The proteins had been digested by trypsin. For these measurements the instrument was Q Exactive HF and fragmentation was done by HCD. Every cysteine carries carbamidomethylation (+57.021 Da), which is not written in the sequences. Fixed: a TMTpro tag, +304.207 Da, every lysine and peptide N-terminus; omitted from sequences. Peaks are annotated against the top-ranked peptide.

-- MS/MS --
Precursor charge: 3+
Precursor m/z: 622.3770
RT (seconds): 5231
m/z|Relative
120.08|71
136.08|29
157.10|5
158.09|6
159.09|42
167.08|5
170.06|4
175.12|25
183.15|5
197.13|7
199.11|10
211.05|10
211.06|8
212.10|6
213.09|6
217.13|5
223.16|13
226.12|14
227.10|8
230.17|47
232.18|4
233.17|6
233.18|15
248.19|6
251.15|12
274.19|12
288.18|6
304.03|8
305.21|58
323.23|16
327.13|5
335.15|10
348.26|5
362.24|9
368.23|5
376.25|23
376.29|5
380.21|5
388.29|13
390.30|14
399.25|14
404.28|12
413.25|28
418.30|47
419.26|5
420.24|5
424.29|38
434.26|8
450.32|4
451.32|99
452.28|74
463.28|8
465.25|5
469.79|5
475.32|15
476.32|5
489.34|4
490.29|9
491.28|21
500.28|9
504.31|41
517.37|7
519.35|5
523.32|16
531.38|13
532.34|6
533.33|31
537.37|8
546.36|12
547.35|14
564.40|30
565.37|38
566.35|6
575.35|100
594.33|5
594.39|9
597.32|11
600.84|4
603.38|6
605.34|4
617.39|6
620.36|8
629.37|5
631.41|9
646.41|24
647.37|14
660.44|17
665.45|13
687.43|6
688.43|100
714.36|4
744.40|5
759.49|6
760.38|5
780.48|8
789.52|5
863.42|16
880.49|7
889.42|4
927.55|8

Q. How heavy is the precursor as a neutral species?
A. A neutral mass of 1864.109 Da follows from (m/z − 1.00728) × 3.

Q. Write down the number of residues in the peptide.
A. It has 11 residues.

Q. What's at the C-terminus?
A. That is lysine (K).

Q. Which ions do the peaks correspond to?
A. 451.32: y(1)+ +K | 564.40: y(2)+ +L | 665.45: y(3)+ +T | 780.48: y(4)+ +D | 927.55: y(5)+ +F | 376.25: b(1)+ +A | 504.31: b(2)+ +Q | 575.35: b(3)+ +A | 688.43: b(4)+ +L | 413.25: b(5)++ +H | 469.79: b(6)++ +L | 600.84: b(8)++ +FD | 348.26: a(1)+ | 476.32: a(2)+ | 547.35: a(3)+ | 660.44: a(4)+ | 120.08: imm(F) | 305.21: cleaved tag

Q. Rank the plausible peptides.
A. AQALHLFDTLK [0.99]

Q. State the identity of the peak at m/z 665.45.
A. m/z 665.45 is labelled y(3)+, which refers to the last 3 residues (TLK), charge 1+.

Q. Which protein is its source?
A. NBAS subunit of NRZ tethering complex (Nbas, F1M0U5), residues 1745 to 1755 (not unique: other genes encoding it, 1).